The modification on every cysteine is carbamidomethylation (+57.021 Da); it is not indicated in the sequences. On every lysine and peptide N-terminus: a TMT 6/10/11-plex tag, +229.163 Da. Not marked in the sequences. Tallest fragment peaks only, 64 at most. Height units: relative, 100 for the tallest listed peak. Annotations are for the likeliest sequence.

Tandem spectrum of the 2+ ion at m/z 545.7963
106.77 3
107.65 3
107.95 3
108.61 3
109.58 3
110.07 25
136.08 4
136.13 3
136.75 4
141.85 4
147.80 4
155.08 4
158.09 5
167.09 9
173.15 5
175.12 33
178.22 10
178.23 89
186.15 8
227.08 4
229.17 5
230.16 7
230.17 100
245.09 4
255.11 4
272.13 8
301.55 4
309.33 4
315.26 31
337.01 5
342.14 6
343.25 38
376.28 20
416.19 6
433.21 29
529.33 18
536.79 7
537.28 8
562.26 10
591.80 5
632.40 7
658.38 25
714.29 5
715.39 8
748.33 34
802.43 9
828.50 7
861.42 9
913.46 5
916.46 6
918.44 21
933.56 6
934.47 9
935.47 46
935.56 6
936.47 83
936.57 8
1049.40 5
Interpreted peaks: 175.12 (y1+); 433.21 (y4+); 562.26 (y5+); 748.33 (y6+); 343.25 (b1+); 529.33 (b2+); 658.38 (b3+); 715.39 (b4+); 802.43 (b5+); 916.46 (b6+); 158.09 (y1-NH3+); 272.13 (y2-NH3+); 416.19 (y4-NH3+); 315.26 (a1+); 536.79 (prec-H2O++); 537.28 (prec-NH3++); 230.17 (whole tag)
Suggested sequence: IWEGSNR
Confidence: very high
PTMs: only the fixed ones; Formula: C45[13C]4H76N13[15N]O14; Mass error: +1.0 ppm; Backbone bonds with an ion: 6 of 6; From protein: Protein kinase C delta type (Prkcd, P09215); Protein positions: 335-341; Order not fixed by the main ion series: none

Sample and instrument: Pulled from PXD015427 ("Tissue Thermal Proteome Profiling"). Material from Rattus norvegicus was analysed. Proteins were subjected to digestion with trypsin. Spectra were acquired by HCD fragmentation; the instrument was Q Exactive.